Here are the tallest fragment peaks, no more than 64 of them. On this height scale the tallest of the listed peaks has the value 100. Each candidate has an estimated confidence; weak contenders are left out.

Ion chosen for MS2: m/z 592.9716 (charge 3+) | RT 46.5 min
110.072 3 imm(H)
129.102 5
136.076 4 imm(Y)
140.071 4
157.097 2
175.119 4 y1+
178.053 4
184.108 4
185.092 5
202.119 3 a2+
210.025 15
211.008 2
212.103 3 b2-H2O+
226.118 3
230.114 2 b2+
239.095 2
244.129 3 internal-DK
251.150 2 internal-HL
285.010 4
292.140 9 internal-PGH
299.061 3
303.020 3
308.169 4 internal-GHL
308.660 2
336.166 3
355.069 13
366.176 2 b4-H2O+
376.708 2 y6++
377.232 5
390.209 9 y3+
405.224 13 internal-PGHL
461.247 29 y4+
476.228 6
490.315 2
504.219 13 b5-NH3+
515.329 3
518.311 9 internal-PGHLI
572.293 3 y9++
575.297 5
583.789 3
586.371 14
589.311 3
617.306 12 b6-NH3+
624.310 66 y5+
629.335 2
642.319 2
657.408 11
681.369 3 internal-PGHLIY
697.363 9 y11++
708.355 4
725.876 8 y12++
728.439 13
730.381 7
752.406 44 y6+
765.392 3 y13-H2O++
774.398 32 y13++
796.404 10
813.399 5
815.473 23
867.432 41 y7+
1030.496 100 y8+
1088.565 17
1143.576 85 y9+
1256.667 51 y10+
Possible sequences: {"QTPGHLIYDKYASQR": 0.99}
Elemental formula: C79H121N23O24
Backbone bonds with an ion: 12 of 14
Protein: Phosphodiesterase (CHLRE_13g603000v5, A0A2K3D180)
Position in protein: 87-101
Taxon: Chlamydomonas reinhardtii
Order not fixed by the main ion series: Q1-T2, S13-Q14

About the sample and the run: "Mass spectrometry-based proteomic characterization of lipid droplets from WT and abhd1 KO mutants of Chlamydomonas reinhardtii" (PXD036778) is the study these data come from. Sample from Chlamydomonas reinhardtii. The sample: material: isolated lipid droplets; treatment: nitrogen starvation; genotype: abhd1-1 knockout. Protease: trypsin. Run on Q Exactive HF.